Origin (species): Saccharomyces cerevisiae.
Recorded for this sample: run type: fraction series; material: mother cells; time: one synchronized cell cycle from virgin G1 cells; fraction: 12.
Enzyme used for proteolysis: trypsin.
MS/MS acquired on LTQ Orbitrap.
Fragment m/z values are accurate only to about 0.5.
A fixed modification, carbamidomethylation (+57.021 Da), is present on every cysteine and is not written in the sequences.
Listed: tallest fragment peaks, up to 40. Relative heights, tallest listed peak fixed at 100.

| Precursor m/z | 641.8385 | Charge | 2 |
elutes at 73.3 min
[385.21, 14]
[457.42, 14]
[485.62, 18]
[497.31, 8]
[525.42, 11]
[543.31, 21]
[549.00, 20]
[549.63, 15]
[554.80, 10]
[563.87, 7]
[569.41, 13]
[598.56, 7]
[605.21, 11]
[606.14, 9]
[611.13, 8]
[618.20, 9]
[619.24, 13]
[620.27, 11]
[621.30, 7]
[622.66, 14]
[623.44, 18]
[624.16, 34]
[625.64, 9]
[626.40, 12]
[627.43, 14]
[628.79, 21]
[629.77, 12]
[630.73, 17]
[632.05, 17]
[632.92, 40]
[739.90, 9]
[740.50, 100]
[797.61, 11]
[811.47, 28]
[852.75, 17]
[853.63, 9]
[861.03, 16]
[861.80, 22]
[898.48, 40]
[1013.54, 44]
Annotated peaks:
y6 740.50
y9 1013.54
parent-18(2+) 632.92
y8 898.48
y7 811.47
b6 543.31
y3 457.42
b4 385.21
y5-17 626.40
y10(2+) 563.87
Peptide: VGIDSAPSVFYK
Probability: 0.99
PTMs: none | Chemical formula: C60H91N13O18 | Precursor mass error: +1.5 ppm | Backbone bonds with an ion: 6 of 11 | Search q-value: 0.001 | Precursor neutral mass: 1281.662 Da | Residues whose order the peaks leave open: V1-G2, P7-V9, F10-K12